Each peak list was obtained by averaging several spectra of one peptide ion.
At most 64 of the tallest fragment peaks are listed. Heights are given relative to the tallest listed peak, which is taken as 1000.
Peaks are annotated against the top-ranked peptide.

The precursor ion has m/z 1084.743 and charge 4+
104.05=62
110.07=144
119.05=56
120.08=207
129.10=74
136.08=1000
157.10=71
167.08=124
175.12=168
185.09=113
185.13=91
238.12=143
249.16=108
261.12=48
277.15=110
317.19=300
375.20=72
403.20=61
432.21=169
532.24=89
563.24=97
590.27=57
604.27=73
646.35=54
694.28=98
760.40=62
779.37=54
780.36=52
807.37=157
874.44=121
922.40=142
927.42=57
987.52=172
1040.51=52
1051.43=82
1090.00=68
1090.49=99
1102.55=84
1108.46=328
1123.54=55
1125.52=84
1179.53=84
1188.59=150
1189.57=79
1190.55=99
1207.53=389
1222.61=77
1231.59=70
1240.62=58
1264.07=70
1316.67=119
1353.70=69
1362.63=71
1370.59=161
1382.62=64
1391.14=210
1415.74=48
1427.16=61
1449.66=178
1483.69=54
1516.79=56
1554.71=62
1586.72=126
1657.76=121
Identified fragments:
175.12 → y1 +R
317.19 → y3 +AA
646.35 → y6 +TID
760.40 → y7 +N
1090.49 → y20^2
1190.55 → y22^2 +EA
1264.07 → y23^2 +F
1427.16 → y27^2
432.21 → b3 +FFH
563.24 → b4 +M
694.28 → b5 +M
807.37 → b6 +L
922.40 → b7 +D
1051.43 → b8 +E
1108.46 → b9 +G
1207.53 → b10 +V
604.27 → b10^2
1370.59 → b11 +Y
1483.69 → b12 +L
1554.71 → b13 +A
1382.62 → y26-H2O^2
779.37 → a6
1179.53 → a10
129.10 → int. GV-CO
157.10 → int. GV
167.08 → int. PS-H2O
185.09 → int. PS
185.13 → int. LA
249.16 → int. YL-CO
277.15 → int. YL
403.20 → int. PSAF
532.24 → int. PSAFE
104.05 → imm. M
110.07 → imm. H
120.08 → imm. F
136.08 → imm. Y
Likeliest peptide: FFHMMLDEGVYLAPSAFEAGFMSVAHSMEDIN[Deamidated]NTIDAAR
Certainty: 80%
Also possible: FFHMMLDEGVYLAPSAFEAGFMSVAHSMEDINN[Deamidated]TIDAAR 10%

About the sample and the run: Sample: Escherichia coli. Fragmentation type: HCD.